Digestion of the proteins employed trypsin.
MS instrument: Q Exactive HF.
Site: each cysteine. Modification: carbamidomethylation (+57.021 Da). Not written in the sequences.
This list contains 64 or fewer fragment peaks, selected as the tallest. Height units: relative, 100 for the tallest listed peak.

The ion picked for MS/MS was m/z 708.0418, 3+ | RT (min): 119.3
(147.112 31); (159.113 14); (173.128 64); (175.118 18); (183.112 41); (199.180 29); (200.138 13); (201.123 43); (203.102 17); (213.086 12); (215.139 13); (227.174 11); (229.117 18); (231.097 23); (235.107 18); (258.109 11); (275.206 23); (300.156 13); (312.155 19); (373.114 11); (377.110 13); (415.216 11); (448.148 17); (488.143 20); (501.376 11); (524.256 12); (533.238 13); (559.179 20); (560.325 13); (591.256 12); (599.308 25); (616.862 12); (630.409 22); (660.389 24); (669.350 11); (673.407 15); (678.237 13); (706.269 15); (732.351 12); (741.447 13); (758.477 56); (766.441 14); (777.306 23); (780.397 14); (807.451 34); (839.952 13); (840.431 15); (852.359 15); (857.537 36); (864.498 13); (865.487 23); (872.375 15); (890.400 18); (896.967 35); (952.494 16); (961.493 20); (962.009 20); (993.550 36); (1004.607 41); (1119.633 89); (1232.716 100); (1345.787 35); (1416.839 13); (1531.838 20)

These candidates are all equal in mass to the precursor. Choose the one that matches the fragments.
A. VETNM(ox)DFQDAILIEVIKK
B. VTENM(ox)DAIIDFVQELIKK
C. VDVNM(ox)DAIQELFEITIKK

Answer: B, VTENM(ox)DAIIDFVQELIKK.

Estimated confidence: 0.99
Matched peaks: 147.112 is y1 | 173.128 is a2 | 183.112 is b2-H2O | 199.180 is internal II-CO | 201.123 is b2 | 203.102 is internal TE-CO | 213.086 is internal TE-H2O | 227.174 is internal II | 229.117 is internal ID | 231.097 is internal TE | 258.109 is internal QE | 275.206 is y2 | 300.156 is internal DAI | 312.155 is b3-H2O | 377.110 is internal NM(ox)D | 448.148 is internal NM(ox)DA | 501.376 is y4 | 560.325 is y9 2+ | 616.862 is y10 2+ | 630.409 is y5 | 673.407 is y11 2+ | 706.269 is b6 | 741.447 is y6-NH3 | 758.477 is y6 | 766.441 is y13 2+ | 777.306 is b7 | 839.952 is y14 2+ | 857.537 is y7 | 872.375 is b8-H2O | 890.400 is b8 | 896.967 is y15 2+ | 952.494 is y16-H2O 2+ | 961.493 is y16 2+ | 1004.607 is y8 | 1119.633 is y9 | 1232.716 is y10 | 1345.787 is y11 | 1416.839 is y12 | 1531.838 is y13